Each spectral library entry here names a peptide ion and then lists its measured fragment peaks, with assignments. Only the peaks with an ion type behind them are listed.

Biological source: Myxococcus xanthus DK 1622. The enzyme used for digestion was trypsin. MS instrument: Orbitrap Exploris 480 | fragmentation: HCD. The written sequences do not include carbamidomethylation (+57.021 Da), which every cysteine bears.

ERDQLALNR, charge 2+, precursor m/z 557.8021
549.296, 100 <precursor-NH3²⁺>
548.800, 90 <precursor-H2O²⁺>
493.282, 64 <y8²⁺>
829.447, 24 <y7>
713.367, 22 <b6>
401.178, 19 <b3>
642.315, 18 <b5>
940.479, 15 <b8>
826.451, 14 <b7>
286.152, 11 <b2>
272.137, 11 <y2-NH3>
473.281, 11 <y4>
Posterior probability: 0.99

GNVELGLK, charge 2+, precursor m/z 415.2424
430.303, 100 <y4>
559.345, 86 <y5>
658.417, 79 <y6>
317.218, 45 <y3>
541.335, 24 <y5-H2O>
260.197, 17 <y2>
383.156, 14 <b4-NH3>
300.156, 10 <internal ELG>
254.114, 10 <b3-NH3>
271.140, 9 <b3>
399.221, 6 <internal VELG>
329.712, 4 <y6²⁺>
755.427, 3 <y7-NH3>
378.220, 3 <y7-NH3²⁺>
Posterior probability: 0.98